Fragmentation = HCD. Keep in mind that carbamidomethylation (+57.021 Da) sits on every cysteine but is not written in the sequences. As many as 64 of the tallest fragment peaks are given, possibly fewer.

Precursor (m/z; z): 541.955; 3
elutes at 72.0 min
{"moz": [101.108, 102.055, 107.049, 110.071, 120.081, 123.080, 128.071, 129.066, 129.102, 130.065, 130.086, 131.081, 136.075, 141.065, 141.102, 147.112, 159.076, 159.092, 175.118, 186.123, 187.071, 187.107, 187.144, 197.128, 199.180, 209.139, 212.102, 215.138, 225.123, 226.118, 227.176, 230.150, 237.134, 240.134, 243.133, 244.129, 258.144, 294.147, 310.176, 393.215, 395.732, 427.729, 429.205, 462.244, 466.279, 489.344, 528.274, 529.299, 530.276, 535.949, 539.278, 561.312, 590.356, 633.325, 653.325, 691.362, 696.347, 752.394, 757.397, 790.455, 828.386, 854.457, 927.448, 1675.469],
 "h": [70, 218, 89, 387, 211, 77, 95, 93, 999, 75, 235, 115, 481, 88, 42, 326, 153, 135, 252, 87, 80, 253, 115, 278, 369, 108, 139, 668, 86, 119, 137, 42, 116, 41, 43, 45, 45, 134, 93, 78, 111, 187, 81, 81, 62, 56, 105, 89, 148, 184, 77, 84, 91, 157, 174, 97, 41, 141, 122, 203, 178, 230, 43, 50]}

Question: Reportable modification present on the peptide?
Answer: Yes, list oxidation on M13.

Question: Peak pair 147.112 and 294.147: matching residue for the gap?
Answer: With a residue mass of 147.035, methionine (M) with oxidation matches the gap of 147.035.

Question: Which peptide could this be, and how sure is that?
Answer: ELADKNVPNLHVM[Oxidation]K
Estimated confidence: confident

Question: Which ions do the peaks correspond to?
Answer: 147.112 y1, 294.147 y2, 393.215 y3, 530.276 y4, 757.397 y6, 854.457 y7, 427.729 y7++, 691.362 y12++, 243.133 b2, 429.205 b4, 129.102 y1-H2O, 130.086 y1-NH3, 230.150 y2-CH4SO, 466.279 y4-CH4SO, 790.455 y7-CH4SO, 395.732 y7-CH4SO++, 225.123 b2-H2O, 539.278 b5-H2O, 653.325 b6-H2O, 752.394 b7-H2O, 102.055 a1, 215.138 a2, 535.949 prec-H2O+++, 462.244 PNLH internal, 561.312 PNLHV internal, 101.108 K immonium, 110.071 H immonium